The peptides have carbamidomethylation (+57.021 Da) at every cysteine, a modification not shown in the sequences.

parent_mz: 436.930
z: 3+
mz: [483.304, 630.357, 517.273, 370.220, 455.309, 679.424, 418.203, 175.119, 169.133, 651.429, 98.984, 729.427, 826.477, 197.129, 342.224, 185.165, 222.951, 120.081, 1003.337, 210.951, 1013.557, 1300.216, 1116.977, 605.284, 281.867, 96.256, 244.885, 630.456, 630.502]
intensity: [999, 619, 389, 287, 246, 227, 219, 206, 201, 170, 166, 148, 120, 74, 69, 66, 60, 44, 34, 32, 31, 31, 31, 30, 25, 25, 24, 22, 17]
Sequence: RGGVIPVIVQDR [99%]
Chemical formula: C57H101N19O16; Matched intensity: 86%; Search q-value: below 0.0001; Protein: phosphoribosyl-AMP cyclohydrolase (hisI, A0A060HLE3); Residues: 14-25; Species: Nitrososphaera viennensis; Measured neutral mass: 1307.768 Da; Order not shown by the fragments: R1-V4, Q10-D11
Peaks accounted for:
  169.133 PV-CO internal
  175.119 y(1)
  197.129 PV internal
  342.224 a(4)
  370.220 b(4)
  418.203 y(3)
  455.309 a(5)
  483.304 b(5)
  517.273 y(4)
  630.357 y(5)
  651.429 a(7)
  679.424 b(7)
  729.427 y(6)
  826.477 y(7)

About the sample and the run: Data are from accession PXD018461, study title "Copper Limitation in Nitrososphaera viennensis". The biological material was derived from Nitrososphaera viennensis EN76. Recorded for this sample: strain: EN76; material: cells; treatment: copper limitation (TETA chelator); time: 13 days; extract: TRIzol protein extract. The peptides come from proteins digested with trypsin. Mass spectrometer: Q Exactive Plus. Charge deconvolution was applied to those fragments whose charge was readable.